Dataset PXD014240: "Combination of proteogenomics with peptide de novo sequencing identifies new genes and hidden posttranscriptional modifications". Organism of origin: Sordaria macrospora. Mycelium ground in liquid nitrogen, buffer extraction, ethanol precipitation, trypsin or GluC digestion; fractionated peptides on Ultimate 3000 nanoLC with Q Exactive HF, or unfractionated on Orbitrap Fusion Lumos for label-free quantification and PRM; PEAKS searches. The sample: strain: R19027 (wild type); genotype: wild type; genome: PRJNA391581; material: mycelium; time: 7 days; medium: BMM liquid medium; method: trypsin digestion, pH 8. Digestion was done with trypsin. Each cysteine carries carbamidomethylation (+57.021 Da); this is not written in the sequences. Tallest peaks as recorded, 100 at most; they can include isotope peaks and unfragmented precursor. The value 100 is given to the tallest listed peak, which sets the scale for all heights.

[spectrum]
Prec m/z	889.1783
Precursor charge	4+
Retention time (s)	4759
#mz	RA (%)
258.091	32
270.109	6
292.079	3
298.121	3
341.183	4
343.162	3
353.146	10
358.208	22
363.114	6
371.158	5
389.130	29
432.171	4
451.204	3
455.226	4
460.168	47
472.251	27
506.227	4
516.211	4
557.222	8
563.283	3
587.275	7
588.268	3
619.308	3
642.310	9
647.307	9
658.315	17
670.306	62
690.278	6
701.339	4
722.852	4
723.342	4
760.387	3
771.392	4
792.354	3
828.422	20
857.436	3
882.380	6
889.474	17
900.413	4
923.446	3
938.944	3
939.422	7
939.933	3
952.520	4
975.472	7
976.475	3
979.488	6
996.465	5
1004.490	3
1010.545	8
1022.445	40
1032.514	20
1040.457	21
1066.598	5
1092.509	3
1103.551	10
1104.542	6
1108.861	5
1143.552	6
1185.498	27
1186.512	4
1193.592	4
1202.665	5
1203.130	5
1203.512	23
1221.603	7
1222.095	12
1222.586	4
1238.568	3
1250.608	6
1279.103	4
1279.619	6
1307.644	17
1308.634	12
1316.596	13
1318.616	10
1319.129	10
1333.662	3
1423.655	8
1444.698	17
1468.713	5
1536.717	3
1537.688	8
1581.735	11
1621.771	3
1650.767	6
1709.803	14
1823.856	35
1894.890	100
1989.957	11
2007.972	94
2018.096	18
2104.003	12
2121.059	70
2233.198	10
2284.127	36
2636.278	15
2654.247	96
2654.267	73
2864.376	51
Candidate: VMPCMAPLPDGTYLIANGAHHGFAGFGLAN[Deamidated]NPNK, firm
PTMs: deamidation on N30 | Formula: C158H237N43O45S3 | Calculated monoisotopic mass: 3552.6741 Da | Error: +2.8 ppm | Explained intensity: 65% | Bond coverage: 22 of 33 | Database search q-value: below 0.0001 | Protein match: WSC domain-containing protein (SMACR_04850, A0A8S8ZXU5) | Position in protein: 674-707 | Precursor neutral mass: 3552.684 Da | Stretches of unproven order: V1-A6, P7-L8, G11-T12, G18-A19, G25-F26, P32-K34
Interpreted peaks:
  258.091 int(PC)
  270.109 int(PDG)
  292.079 int(CM)
  341.183 y3-NH3
  358.208 y3
  363.114 int(CMA)
  371.158 int(PDGT)
  389.130 int(MPC)
  455.226 y4-NH3
  460.168 int(PCMA)
  472.251 y4
  557.222 int(PCMAP)
  587.275 y5
  647.307 int(PDGTYL)
  658.315 y6
  670.306 int(PCMAPL)
  690.278 b6
  722.852 y14++
  771.392 y7
  828.422 y8
  900.413 b8
  1004.490 y20++
  1032.514 y10
  1103.551 y11
  1221.603 y24++
  1222.095 y24++ isotope
  1222.586 y24++ 2nd isotope
  1250.608 y12
  1279.103 y25++
  1307.644 y13
  1318.616 y26-H2O++
  1319.129 y26-H2O++ isotope
  1444.698 y14
  1581.735 y15
  1709.803 y17
  1823.856 y18
  1894.890 y19
  2007.972 y20
  2121.059 y21
  2284.127 y22
  2636.278 y26-H2O
  2654.267 y26
  2864.376 y28